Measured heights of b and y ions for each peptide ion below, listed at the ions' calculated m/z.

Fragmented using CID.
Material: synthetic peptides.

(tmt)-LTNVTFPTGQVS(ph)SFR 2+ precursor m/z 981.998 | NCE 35
322.187 2.00 <y2>
343.254 5.00 <b1>
409.219 16.00 <y3>
430.687 4.00 <y7++>
444.302 7.00 <b2>
529.737 4.00 <y9++>
558.345 22.00 <b3>
576.218 16.00 <y4>
603.271 18.99 <y10++>
653.795 7.00 <y11++>
657.413 37.01 <b4>
675.286 8.00 <y5>
703.329 18.99 <y12++>
758.461 47.00 <b5>
760.351 17.00 <y13++>
803.345 11.00 <y6>
810.875 30.00 <y14++>
860.366 28.00 <y7>
905.529 96.00 <b6>
961.414 100.00 <y8>
1002.582 8.00 <b7>
1058.467 47.00 <y9>
1103.630 21.00 <b8>
1160.651 16.00 <b9>
1205.535 17.00 <y10>
1288.710 18.01 <b10>
1306.583 13.00 <y11>
1387.778 15.00 <b11>
1405.651 6.00 <y12>
1519.694 2.00 <y13>
1554.777 2.00 <b12>
1620.742 10.00 <y14>
1641.809 2.00 <b13>
1788.877 15.00 <b14>

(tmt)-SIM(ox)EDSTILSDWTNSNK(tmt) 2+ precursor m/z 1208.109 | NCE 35
490.319 6.25 <y2>
577.351 12.50 <y3>
691.394 12.50 <y4>
792.441 18.75 <y5>
821.391 31.25 <b5>
919.952 18.75 <y14++>
978.521 100.00 <y6>
1009.471 12.50 <b7>
1093.548 18.75 <y7>
1122.555 25.00 <b8>
1180.580 50.00 <y8>
1235.639 12.50 <b9>
1293.664 50.00 <y9>
1406.748 18.75 <y10>
1437.698 37.50 <b11>
1507.795 6.25 <y11>
1594.827 56.25 <y12>
1709.854 6.25 <y13>
1838.897 6.25 <y14>

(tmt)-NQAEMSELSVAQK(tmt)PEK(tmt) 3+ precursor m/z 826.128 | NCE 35
301.689 2.00 <y3++>
344.213 8.00 <b1>
376.276 30.00 <y1>
472.272 12.00 <b2>
480.318 8.00 <y4++>
505.318 5.00 <y2>
543.309 10.00 <b3>
544.347 13.00 <y5++>
579.866 24.00 <y6++>
602.371 100.00 <y3>
629.400 12.00 <y7++>
672.351 38.99 <b4>
729.458 26.00 <y9++>
793.980 56.98 <y10++>
803.392 21.00 <b5>
837.496 8.00 <y11++>
890.424 9.00 <b6>
903.016 20.00 <y12++>
938.006 75.00 <b13++>
959.629 18.99 <y4>
967.537 12.00 <y13++>
986.532 2.00 <b14++>
1003.056 13.00 <y14++>
1019.467 22.00 <b7>
1051.054 13.00 <b15++>
1067.085 8.00 <y15++>
1087.688 12.00 <y5>
1132.551 10.00 <b8>
1158.725 25.00 <y6>
1219.583 8.00 <b9>
1257.793 5.00 <y7>
1318.651 5.00 <b10>
1344.825 6.00 <y8>
1389.688 10.00 <b11>
1517.747 6.00 <b12>

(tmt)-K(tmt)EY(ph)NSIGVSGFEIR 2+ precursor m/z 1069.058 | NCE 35
417.246 4.00 <y3>
432.732 2.00 <y8++>
489.274 3.00 <y9++>
532.790 2.00 <y10++>
564.314 10.00 <y4>
587.428 64.01 <b1>
621.336 43.99 <y5>
665.844 12.00 <b7++>
708.367 79.00 <y6>
711.327 2.00 <y12++>
715.378 16.00 <b8++>
716.471 50.98 <b2>
758.894 4.00 <b9++>
775.848 3.00 <y13++>
787.405 10.00 <b10++>
807.436 28.00 <y7>
860.939 11.00 <b11++>
864.457 100.00 <y8>
925.461 46.00 <b12++>
959.500 27.00 <b3>
977.541 41.99 <y9>
982.003 50.98 <b13++>
1064.573 1.00 <y10>
1073.543 10.00 <b4>
1160.575 18.01 <b5>
1178.616 16.00 <y11>
1273.659 29.00 <b6>
1330.681 23.00 <b7>
1421.646 39.99 <y12>
1429.749 60.99 <b8>
1516.781 7.00 <b9>
1550.689 14.00 <y13>
1573.803 7.00 <b10>
1720.871 16.00 <b11>
1849.914 54.00 <b12>
1962.998 34.01 <b13>

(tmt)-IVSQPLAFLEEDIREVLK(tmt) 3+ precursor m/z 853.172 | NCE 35
343.254 3.33 <b1>
442.323 3.33 <b2>
529.355 3.33 <b3>
717.471 3.33 <y4>
754.466 3.33 <b5>
810.464 6.67 <y11++>
867.550 20.00 <b6>
902.525 6.67 <y13++>
938.587 36.67 <b7>
951.051 100.00 <y14++>
985.543 23.33 <b15++>
986.656 30.00 <y6>
1015.080 10.00 <y15++>
1035.078 26.66 <b16++>
1058.596 53.32 <y16++>
1085.656 23.33 <b8>
1091.620 20.00 <b17++>
1101.683 10.00 <y7>
1108.130 83.35 <y17++>
1198.740 13.33 <b9>
1230.725 6.67 <y8>
1327.782 20.00 <b10>
1359.768 6.67 <y9>
1456.825 10.00 <b11>
1472.852 6.67 <y10>
1571.852 79.98 <b12>
1619.921 10.00 <y11>
1690.958 3.33 <y12>
1901.094 10.00 <y14>